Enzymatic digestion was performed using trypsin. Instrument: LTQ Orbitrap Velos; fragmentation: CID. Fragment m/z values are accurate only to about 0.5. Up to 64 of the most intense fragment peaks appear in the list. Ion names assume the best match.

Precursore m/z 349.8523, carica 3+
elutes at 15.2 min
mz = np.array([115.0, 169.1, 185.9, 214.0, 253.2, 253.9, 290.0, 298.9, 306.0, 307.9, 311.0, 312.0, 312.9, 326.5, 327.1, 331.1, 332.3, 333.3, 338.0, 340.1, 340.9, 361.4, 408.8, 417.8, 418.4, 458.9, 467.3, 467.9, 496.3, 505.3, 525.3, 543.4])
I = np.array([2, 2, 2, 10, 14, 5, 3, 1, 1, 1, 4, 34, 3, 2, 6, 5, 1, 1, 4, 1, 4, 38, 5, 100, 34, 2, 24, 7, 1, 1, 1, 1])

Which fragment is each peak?
290.0 y2, 253.2 y4++, 361.4 y6++, 417.8 y7++, 467.3 y8++, 312.0 y8+++, 214.0 b3, 327.1 b4, 408.8 y7-H2O++

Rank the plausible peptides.
1. GGVLTDSKDR, firm, 99%

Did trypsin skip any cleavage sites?
missed=1; after K8.

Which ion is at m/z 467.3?
Ion: y8++. m/z: 467.3. Corresponds to the last 8 residues (VLTDSKDR), charge 2+.

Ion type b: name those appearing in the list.
b3 and b4.

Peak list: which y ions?
y2, y4, y6, y7 and y8.